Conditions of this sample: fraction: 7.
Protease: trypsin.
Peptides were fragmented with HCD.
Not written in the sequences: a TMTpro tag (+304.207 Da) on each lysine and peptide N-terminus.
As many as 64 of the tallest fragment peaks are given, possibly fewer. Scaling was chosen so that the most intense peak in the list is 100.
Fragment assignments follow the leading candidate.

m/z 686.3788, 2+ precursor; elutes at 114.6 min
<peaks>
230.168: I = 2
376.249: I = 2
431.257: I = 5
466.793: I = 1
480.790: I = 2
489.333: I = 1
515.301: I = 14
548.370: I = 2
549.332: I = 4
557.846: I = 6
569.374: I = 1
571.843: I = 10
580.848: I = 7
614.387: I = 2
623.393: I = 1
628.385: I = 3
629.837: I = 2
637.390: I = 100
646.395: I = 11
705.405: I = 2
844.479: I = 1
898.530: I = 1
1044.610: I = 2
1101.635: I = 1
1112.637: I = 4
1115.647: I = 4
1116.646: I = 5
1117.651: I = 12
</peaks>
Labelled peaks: 376.249 (b1), 431.257 (b5(2+)), 480.790 (b6(2+)), 489.333 (b2), 515.301 (b7-H3PO4(2+)), 548.370 (a3), 569.374 (y5-H3PO4), 571.843 (b8-H3PO4(2+)), 637.390 (prec-H3PO4(2+)), 705.405 (b4), 844.479 (b5-NH3), 898.530 (y8-H3PO4)
Candidates, best first:
- ALSERVS[Phospho]IL: 99%
Mods: phosphorylation on S7
Molecular formula: C51[13C]7H104N13[15N]2O20P
Calculated mass: 1370.7495 Da
Precursor mass error: -4.7 ppm
Matched intensity: 68%
Residues the ladder does not order: S3-E4, S7-L9